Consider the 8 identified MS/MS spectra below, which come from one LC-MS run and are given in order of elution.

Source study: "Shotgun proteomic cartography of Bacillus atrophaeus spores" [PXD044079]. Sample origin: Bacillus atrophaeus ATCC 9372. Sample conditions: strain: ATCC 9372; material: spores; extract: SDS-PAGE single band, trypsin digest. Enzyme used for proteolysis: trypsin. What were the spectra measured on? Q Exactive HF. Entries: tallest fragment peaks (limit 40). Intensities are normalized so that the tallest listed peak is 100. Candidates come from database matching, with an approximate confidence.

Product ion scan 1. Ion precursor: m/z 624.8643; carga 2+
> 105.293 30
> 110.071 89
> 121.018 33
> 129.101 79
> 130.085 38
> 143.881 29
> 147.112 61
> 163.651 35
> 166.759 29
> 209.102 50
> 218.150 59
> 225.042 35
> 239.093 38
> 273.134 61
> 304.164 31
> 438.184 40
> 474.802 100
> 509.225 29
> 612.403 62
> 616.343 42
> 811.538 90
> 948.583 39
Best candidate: NWHAKPILAAK
Posterior probability: 99%
Other candidates: -
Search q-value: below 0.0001
Precursor neutral mass: 1247.714 Da
What each peak is: {"immonium H": 110.071, "y1-H2O": 129.101, "y1-NH3": 130.085, "y1": 147.112, "int(HA)": 209.102, "y2": 218.150, "a2": 273.134, "b3": 438.184, "y9(2+)": 474.802, "b4": 509.225, "y6": 612.403, "p-NH3(2+)": 616.343, "y8": 811.538, "y9": 948.583}

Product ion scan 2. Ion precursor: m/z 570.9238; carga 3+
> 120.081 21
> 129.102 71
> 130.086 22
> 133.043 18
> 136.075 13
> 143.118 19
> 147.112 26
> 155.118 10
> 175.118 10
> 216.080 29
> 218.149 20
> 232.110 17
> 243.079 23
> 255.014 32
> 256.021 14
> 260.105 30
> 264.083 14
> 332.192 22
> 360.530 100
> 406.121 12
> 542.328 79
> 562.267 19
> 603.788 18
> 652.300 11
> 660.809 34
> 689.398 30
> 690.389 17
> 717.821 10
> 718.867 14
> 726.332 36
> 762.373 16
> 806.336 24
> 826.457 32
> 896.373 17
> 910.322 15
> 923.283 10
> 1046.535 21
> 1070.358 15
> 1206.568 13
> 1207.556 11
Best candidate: VC[+57.0215]MNC[+57.0215]GYHFPLNAK
Posterior probability: 99%
Other candidates: -
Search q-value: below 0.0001
Precursor neutral mass: 1709.750 Da
What each peak is: {"immonium F": 120.081, "y1-H2O": 129.102, "y1-NH3": 130.086, "immonium C(cam)": 133.043, "immonium Y": 136.075, "y1": 147.112, "y2": 218.149, "a2": 232.110, "b2": 260.105, "y3": 332.192, "int(C[+57.0215]MN)": 406.121, "y5": 542.328, "y10(2+)": 603.788, "y11-NH3(2+)": 652.300, "y11(2+)": 660.809, "y6": 689.398, "y12-NH3(2+)": 717.821, "y12(2+)": 726.332, "y7": 826.457, "y9": 1046.535, "y10": 1206.568}

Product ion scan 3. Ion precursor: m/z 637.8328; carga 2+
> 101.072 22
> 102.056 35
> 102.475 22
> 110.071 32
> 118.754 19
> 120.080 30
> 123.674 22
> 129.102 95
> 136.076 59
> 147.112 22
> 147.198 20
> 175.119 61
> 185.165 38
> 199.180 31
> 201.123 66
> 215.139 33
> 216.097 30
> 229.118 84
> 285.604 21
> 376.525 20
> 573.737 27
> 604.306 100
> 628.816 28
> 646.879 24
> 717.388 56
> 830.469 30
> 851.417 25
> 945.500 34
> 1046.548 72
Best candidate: VETDILTQAER
Posterior probability: 99%
Other candidates: -
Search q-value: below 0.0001
Precursor neutral mass: 1273.651 Da
What each peak is: {"immonium Q": 101.072, "immonium E": 102.056, "y1": 175.119, "a2": 201.123, "int(LT)": 215.139, "b2": 229.118, "y5": 604.306, "y6": 717.388, "y7": 830.469, "y8": 945.500, "y9": 1046.548}

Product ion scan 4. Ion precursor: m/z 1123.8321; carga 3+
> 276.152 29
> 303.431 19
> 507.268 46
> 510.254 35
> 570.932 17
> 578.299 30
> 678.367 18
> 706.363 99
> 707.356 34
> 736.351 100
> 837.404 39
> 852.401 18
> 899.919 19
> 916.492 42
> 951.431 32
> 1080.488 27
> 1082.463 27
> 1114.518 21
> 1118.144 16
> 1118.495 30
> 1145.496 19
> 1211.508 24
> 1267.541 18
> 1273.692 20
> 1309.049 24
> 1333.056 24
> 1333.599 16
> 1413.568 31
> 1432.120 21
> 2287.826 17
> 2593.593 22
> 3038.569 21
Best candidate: LGGAAHAQPIKLDYC[+57.0215]SNC[+57.0215]SDEMNTPEAYEK
Posterior probability: 90%
Other candidates: -
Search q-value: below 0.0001
Precursor neutral mass: 3368.474 Da
What each peak is: {"y2": 276.152, "b6": 507.268, "y4": 510.254, "b7": 578.299, "a8": 678.367, "b8": 706.363, "y6": 736.351, "y7": 837.404, "b10": 916.492, "y8": 951.431, "y9": 1082.463, "p-NH3(3+)": 1118.144, "y10": 1211.508, "b24-NH3(2+)": 1309.049, "y12": 1413.568, "y24(2+)": 1432.120}

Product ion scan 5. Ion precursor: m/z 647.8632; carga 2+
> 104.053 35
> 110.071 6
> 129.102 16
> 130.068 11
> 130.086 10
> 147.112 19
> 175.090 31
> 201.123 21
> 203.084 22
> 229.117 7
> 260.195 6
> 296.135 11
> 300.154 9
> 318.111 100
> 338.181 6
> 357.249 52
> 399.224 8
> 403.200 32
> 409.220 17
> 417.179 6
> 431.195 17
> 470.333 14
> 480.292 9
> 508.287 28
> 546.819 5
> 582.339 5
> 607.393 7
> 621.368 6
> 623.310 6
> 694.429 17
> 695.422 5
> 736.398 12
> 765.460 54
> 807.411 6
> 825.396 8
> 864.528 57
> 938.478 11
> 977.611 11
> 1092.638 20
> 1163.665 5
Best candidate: MADIVASHLPLK
Posterior probability: 99%
Other candidates: -
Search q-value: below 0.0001
Precursor neutral mass: 1293.712 Da
What each peak is: {"immonium M": 104.053, "immonium H": 110.071, "y1-H2O": 129.102, "y1-NH3": 130.086, "y1": 147.112, "a2": 175.090, "int(DI-CO)": 201.123, "b2": 203.084, "int(DI)": 229.117, "y2": 260.195, "int(ASH)": 296.135, "int(ADI)": 300.154, "b3": 318.111, "int(SHL)": 338.181, "y3": 357.249, "int(ADIV)": 399.224, "a4": 403.200, "int(ASHL)": 409.220, "b4": 431.195, "y4": 470.333, "y10(2+)": 546.819, "y11(2+)": 582.339, "y5": 607.393, "y6": 694.429, "y7": 765.460, "b8": 825.396, "y8": 864.528, "b9": 938.478, "y9": 977.611, "y10": 1092.638, "y11": 1163.665}

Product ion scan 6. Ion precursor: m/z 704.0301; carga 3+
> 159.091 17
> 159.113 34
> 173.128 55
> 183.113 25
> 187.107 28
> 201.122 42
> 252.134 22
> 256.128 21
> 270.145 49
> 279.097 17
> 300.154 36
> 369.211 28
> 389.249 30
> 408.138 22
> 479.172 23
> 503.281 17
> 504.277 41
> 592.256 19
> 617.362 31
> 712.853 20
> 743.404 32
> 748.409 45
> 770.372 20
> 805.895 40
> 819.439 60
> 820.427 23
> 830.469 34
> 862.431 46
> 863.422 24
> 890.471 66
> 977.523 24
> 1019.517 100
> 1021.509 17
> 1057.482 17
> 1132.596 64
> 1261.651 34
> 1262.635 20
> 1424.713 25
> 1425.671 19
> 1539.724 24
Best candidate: LSSVLADYEIEAAMIDNKK
Posterior probability: 99%
Other candidates: -
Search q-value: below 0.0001
Precursor neutral mass: 2109.068 Da
What each peak is: {"int(SV-CO)": 159.113, "a2": 173.128, "b2-H2O": 183.113, "int(SV)": 187.107, "b2": 201.122, "b3-H2O": 270.145, "int(DY)": 279.097, "int(LAD)": 300.154, "b4-H2O": 369.211, "y3": 389.249, "int(DYE)": 408.138, "y4": 504.277, "y5": 617.362, "y12(2+)": 712.853, "y6": 748.409, "y13(2+)": 770.372, "y14(2+)": 805.895, "y7": 819.439, "y15(2+)": 862.431, "y8": 890.471, "y9": 1019.517, "y10": 1132.596, "y11": 1261.651, "y12": 1424.713, "y13": 1539.724}

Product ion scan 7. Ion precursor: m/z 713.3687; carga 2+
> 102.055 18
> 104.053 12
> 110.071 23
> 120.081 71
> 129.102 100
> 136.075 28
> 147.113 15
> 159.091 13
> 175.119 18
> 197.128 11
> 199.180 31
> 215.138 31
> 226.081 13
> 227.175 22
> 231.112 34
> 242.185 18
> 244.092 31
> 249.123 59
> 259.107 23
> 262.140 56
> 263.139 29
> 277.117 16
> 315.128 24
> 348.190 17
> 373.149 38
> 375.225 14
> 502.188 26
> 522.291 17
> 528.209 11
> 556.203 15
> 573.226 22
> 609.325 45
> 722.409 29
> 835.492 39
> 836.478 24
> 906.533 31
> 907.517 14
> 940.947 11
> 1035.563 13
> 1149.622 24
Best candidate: EFNEALLSFLKD
Posterior probability: 99%
Other candidates: -
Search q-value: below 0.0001
Precursor neutral mass: 1424.723 Da
What each peak is: {"a1": 102.055, "immonium F": 120.081, "int(LL-CO)": 199.180, "int(NE-H2O)": 226.081, "int(LL)": 227.175, "int(LK)": 242.185, "int(NE)": 244.092, "a2": 249.123, "b2-H2O": 259.107, "y2": 262.140, "b2": 277.117, "int(NEA)": 315.128, "int(LSF)": 348.190, "b3-H2O": 373.149, "y3": 375.225, "b4-H2O": 502.188, "y4": 522.291, "b5-H2O": 573.226, "y5": 609.325, "y6": 722.409, "y7": 835.492, "y8": 906.533, "y9": 1035.563, "y10": 1149.622}

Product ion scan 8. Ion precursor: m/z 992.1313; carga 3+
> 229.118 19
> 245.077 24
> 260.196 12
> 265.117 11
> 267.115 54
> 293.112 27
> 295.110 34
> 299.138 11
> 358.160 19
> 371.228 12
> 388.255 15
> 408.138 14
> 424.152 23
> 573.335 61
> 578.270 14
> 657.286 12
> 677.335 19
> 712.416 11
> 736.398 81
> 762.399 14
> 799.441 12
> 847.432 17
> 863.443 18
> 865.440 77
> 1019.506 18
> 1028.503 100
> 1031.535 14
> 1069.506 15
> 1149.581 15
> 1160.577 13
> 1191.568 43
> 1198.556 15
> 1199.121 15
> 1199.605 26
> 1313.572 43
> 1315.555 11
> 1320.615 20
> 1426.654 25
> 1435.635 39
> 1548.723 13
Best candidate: MYEAEGFKIEDILDEYYEYGQQIK
Posterior probability: 99%
Other candidates: -
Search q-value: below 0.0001
Precursor neutral mass: 2973.372 Da
What each peak is: {"int(DI)": 229.118, "int(ED)": 245.077, "y2": 260.196, "int(YE-CO)": 265.117, "a2": 267.115, "int(YE)": 293.112, "b2": 295.110, "int(IED)": 358.160, "y3-NH3": 371.228, "y3": 388.255, "int(DEY)": 408.138, "b3": 424.152, "y5": 573.335, "b11(2+)": 657.286, "y6": 736.398, "y7-H2O": 847.432, "y7": 865.440, "y8": 1028.503, "b9": 1069.506, "y9": 1191.568, "b11": 1313.572, "y10": 1320.615, "b12": 1426.654, "y11": 1435.635, "y12": 1548.723}